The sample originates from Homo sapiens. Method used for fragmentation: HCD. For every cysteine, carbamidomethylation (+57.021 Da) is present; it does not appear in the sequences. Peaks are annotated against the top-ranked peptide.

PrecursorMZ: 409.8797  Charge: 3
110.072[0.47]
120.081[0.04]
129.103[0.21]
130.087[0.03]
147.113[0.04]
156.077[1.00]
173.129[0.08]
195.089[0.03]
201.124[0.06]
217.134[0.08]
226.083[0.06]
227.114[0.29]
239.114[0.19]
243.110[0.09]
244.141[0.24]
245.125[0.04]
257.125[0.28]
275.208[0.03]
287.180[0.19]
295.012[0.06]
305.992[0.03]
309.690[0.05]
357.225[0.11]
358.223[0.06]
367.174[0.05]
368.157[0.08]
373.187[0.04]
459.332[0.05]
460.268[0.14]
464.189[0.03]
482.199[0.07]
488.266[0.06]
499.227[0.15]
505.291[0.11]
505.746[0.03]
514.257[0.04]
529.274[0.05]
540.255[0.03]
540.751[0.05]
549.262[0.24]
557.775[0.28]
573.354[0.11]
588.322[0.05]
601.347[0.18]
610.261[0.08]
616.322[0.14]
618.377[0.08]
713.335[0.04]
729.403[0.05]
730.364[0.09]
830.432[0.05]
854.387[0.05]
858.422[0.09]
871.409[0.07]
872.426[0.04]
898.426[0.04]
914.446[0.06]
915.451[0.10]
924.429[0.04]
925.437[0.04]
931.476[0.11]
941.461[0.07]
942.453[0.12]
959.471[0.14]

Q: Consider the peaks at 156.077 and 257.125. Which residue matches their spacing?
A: The gap comes to 101.048. The residue that fits is threonine (T), residue mass 101.048.

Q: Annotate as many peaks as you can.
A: y1 +H (156.077) | y2 +T (257.125) | y4 +NQ (499.227) | y7 +PFQ (871.409) | y8++ +R (514.257) | y9++ +S (557.775) | b2 +LS (201.124) | b3 +R (357.225) | b5 +PF (601.347) | b6 +Q (729.403) | y2-H2O (239.114) | y3-H2O (367.174) | y3-NH3 (368.157) | y4-NH3 (482.199) | y5-NH3 (610.261) | y7-NH3 (854.387) | y8-NH3++ (505.746) | y9-NH3++ (549.262) | a2 (173.129) | a5 (573.354) | internal QN (243.110) | internal SR (244.141) | internal PFQ (373.187) | internal SRPF (488.266) | imm. H (110.072) | imm. F (120.081)

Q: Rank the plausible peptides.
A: LSRPFQNQTH (prob. 99%)